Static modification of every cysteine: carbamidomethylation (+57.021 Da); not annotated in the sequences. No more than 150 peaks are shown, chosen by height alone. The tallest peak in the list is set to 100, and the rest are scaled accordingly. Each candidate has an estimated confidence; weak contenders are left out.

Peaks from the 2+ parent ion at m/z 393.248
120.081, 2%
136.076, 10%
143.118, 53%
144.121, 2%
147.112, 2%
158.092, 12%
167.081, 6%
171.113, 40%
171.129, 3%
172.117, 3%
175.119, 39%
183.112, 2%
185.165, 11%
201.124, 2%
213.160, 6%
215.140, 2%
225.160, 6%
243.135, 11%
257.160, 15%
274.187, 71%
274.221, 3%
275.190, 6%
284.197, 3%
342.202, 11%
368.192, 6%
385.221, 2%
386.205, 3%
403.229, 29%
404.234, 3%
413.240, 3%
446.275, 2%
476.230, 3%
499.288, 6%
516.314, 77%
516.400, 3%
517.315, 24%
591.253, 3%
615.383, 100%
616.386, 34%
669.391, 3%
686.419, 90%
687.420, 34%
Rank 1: VAVLEVR
Match confidence: 99%
Backbone bonds with an ion: 6 of 6
Protein match: MAX gene-associated protein (MGA, Q8IWI9)
Protein positions: 2081-2087
Organism: Homo sapiens
Explained peaks: 175.119 -> y1; 274.187 -> y2; 403.229 -> y3; 516.314 -> y4; 615.383 -> y5; 686.419 -> y6; 171.113 -> b2; 158.092 -> y1-NH3; 257.160 -> y2-NH3; 385.221 -> y3-H2O; 386.205 -> y3-NH3; 499.288 -> y4-NH3; 669.391 -> y6-NH3; 143.118 -> a2; 185.165 -> int(VL-CO); 213.160 -> int(VL); 215.140 -> int(LE-CO); 243.135 -> int(LE); 284.197 -> int(AVL); 342.202 -> int(VLE); 413.240 -> int(AVLE); 144.121 -> a2 iso1; 172.117 -> b2 iso1; 275.190 -> y2 iso1; 404.234 -> y3 iso1; 517.315 -> y4 iso1; 616.386 -> y5 iso1; 687.420 -> y6 iso1

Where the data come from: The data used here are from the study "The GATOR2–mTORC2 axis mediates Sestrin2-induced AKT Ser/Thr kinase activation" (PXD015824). The sample was sourced from Homo sapiens. Experimental condition: strain: HepG2; material: cell lysate; extract: anti-Flag pull-down; time: 24 h after adenovirus. Digestion was done with trypsin. For these measurements the instrument was Orbitrap Fusion and fragmentation was done by HCD.